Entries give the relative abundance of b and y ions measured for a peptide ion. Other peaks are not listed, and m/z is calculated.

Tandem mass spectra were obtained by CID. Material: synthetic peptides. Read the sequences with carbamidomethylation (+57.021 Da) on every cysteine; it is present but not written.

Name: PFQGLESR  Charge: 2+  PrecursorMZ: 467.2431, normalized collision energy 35
175.119	1% y1
245.128	34% b2
252.642	1% y4++
262.151	25% y2
281.153	1% y5++
345.182	4% y6++
373.187	38% b3
391.194	11% y3
418.717	5% y7++
430.208	4% b4
504.278	7% y4
543.293	6% b5
561.299	70% y5
672.335	43% b6
689.358	100% y6
759.367	1% b7
836.426	19% y7

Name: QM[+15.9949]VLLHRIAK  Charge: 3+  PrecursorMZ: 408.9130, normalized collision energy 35
147.113	9% y1
166.121	1% y3++
218.150	3% y2
244.171	7% y4++
276.101	5% b2
312.701	51% y5++
331.234	6% y3
369.243	100% y6++
369.702	100% b6++
375.170	2% b3
425.785	78% y7++
447.753	1% b7++
475.319	85% y8++
487.335	9% y4
488.254	4% b4
504.295	4% b8++
539.813	65% b9++
548.837	18% y9++
601.338	1% b5
624.394	5% y5
737.478	1% y6
738.397	1% b6
850.562	1% y7
894.498	1% b7

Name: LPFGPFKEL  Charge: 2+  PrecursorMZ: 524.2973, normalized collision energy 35
211.144	7% b2
261.145	2% y2
317.184	8% y5++
345.695	1% y6++
358.213	7% b3
389.239	5% y3
394.229	1% b7++
415.234	6% b4
419.229	13% y7++
458.750	22% b8++
467.755	100% y8++
512.287	1% b5
536.308	1% y4
633.361	13% y5
659.355	7% b6
690.382	22% y6
787.450	16% b7
837.451	27% y7
916.493	5% b8
934.503	8% y8

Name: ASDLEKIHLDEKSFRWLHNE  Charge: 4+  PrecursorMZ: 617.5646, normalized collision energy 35
200.085	1% y3++
262.103	9% y2
274.103	6% b3
285.480	1% y6+++
334.503	1% y7+++
363.514	1% y8+++
379.208	1% b7++
387.187	2% b4
399.162	6% y3
427.717	1% y6++
447.738	6% b8++
460.577	1% b12+++
487.569	1% y11+++
501.251	1% y7++
504.280	5% b9++
512.246	3% y4
516.230	3% b5
525.263	10% y12+++
544.767	3% y8++
561.793	7% b10++
570.950	13% y13+++
590.644	12% b15+++
608.815	18% y9++
626.314	1% b11++
644.325	1% b6
651.343	20% y15+++
673.336	11% y10++
690.362	7% b12++
690.365	7% b17+++
698.326	5% y5
730.849	31% y11++
732.052	54% y17+++
733.878	4% b13++
736.052	49% b18+++
757.409	5% b7
770.394	100% y18+++
774.066	16% b19+++
787.392	12% y12++
799.405	40% y19+++
807.412	1% b14++
854.427	1% y6
855.921	16% y13++
885.463	1% b15++
894.468	3% b8
912.463	11% y14++
976.510	3% y15++
978.502	1% b16++
1001.495	1% y7
1007.552	1% b9
1035.044	2% b17++
1041.032	1% y16++
1088.527	2% y8
1097.574	1% y17++
1122.579	2% b10
1216.622	1% y9
1345.665	1% y10
1460.692	1% y11
1573.776	1% y12

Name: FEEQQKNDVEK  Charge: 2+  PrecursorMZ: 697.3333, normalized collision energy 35
276.155	9% y2
277.118	21% b2
375.224	32% y3
406.161	10% b3
430.727	1% y7++
452.712	1% b7++
490.251	24% y4
494.757	5% y8++
510.225	4% b8++
534.219	13% b4
559.278	100% y9++
559.759	100% b9++
604.294	31% y5
623.799	20% y10++
624.281	20% b10++
662.278	22% b5
732.389	32% y6
790.373	7% b6
860.447	19% y7
904.416	3% b7
988.506	12% y8
1019.443	35% b8
1117.548	16% y9
1118.511	40% b9
1246.591	1% y10
1247.554	26% b10

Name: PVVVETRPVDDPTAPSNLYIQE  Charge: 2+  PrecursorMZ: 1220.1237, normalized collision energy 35
389.203	2% y3
395.265	1% b4
524.308	3% b5
552.266	4% y4
604.320	1% b11++
625.356	2% b6
665.350	2% y5
703.370	1% b13++
738.888	1% b14++
779.393	2% y6
781.457	25% b7
787.415	1% b15++
866.425	1% y7
878.509	1% b8
887.952	2% b17++
907.950	1% y16++
958.473	3% y17++
963.478	80% y8
977.578	12% b9
1022.995	1% y18++
1034.515	13% y9
1072.529	5% y19++
1092.605	22% b10
1135.563	1% y10
1171.597	1% y21++
1207.632	41% b11
1232.616	13% y11
1304.684	1% b12
1347.643	6% y12
1405.732	13% b13
1462.670	3% y13
1476.769	100% b14
1561.738	1% y14
1573.822	1% b15
1658.791	14% y15
1660.854	8% b16
1774.897	4% b17
1814.892	3% y16
1887.981	9% b18
1915.940	3% y17

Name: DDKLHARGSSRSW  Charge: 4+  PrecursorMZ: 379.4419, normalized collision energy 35
180.082	1% b3++
205.097	2% y1
224.619	1% y3++
227.450	1% b6+++
231.061	5% b2
236.624	1% b4++
268.135	2% y4++
279.144	1% y7+++
279.484	1% b7+++
292.129	2% y2
298.491	2% b8+++
302.823	1% y8+++
305.153	9% b5++
311.651	1% y5++
327.502	2% b9+++
340.672	3% b6++
356.512	2% b10+++
359.156	7% b3
386.204	10% y10+++
408.546	3% b11+++
418.212	6% y7++
418.722	6% b7++
428.902	72% y11+++
437.557	23% b12+++
447.233	2% b8++
448.230	5% y3
453.731	86% y8++
467.244	100% y12+++
472.240	5% b4
490.749	1% b9++
522.260	32% y9++
534.265	1% b10++
535.262	1% y4
578.802	14% y10++
609.299	1% b5
612.316	1% b11++
622.294	1% y5
642.850	2% y11++
679.316	1% y6
680.336	1% b6
836.437	1% b7
893.459	1% b8

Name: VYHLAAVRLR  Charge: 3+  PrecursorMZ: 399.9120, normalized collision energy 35
175.119	1% y1
222.656	1% y3++
257.145	1% b4++
263.139	5% b2
272.190	1% y4++
288.203	1% y2
292.663	1% b5++
307.708	2% y5++
328.182	1% b6++
343.227	7% y6++
377.716	1% b7++
400.198	1% b3
444.304	1% y3
468.299	100% y8++
512.309	1% b9++
513.282	2% b4
543.373	1% y4
549.830	13% y9++
584.319	1% b5
614.410	1% y5
655.356	1% b6
685.447	1% y6
754.425	1% b7
798.531	1% y7

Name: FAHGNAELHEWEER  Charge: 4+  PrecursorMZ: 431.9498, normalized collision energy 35
175.119	11% y1
178.589	1% b3++
207.100	1% b4++
217.106	1% y3++
219.113	3% b2
264.122	6% b5++
295.800	1% y6+++
299.640	4% b6++
304.162	42% y2
310.145	3% y4++
326.491	9% b9+++
356.172	12% b3
364.162	12% b7++
369.505	13% b10+++
374.667	5% y5++
400.188	15% y9+++
413.193	6% b4
420.704	3% b8++
433.204	1% y3
438.202	1% y10+++
443.196	14% y6++
457.209	1% y11+++
489.233	14% b9++
499.738	93% y7++
502.896	20% y12+++
517.560	1% b13+++
526.575	100% y13+++
527.236	34% b5
553.754	7% b10++
564.259	28% y8++
598.273	12% b6
599.778	38% y9++
619.283	17% y4
646.794	11% b11++
656.799	3% y10++
685.310	10% y11++
711.315	3% b12++
727.316	2% b7
748.326	17% y5
840.400	4% b8
885.385	1% y6
998.469	1% y7
1106.501	1% b10
1127.512	1% y8

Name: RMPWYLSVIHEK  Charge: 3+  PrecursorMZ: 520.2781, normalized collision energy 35
147.113	1% y1
207.111	1% y3++
263.653	3% y4++
276.155	9% y2
286.144	4% b4++
288.149	4% b2
313.187	3% y5++
356.703	18% y6++
367.676	10% b5++
385.202	4% b3
413.214	45% y3
413.245	45% y7++
424.218	28% b6++
467.734	11% b7++
494.777	7% y8++
517.268	1% b8++
526.298	20% y4
571.281	29% b4
625.367	29% y5
636.343	2% y10++
642.340	19% b10++
701.863	1% y11++
706.861	18% b11++
712.399	100% y6
734.344	83% b5
825.483	32% y7
847.428	15% b6
934.460	6% b7
988.546	3% y8
1033.529	2% b8
1146.613	2% b9

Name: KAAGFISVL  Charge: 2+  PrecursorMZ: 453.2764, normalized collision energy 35
132.102	11% y1
200.139	3% b2
231.170	28% y2
238.137	1% b5++
271.176	4% b3
318.202	21% y3
328.198	4% b4
338.195	4% b7++
387.729	39% b8++
431.286	69% y4
475.266	57% b5
578.355	3% y5
588.350	39% b6
635.376	5% y6
675.382	47% b7
706.413	5% y7
774.451	100% b8
777.451	1% y8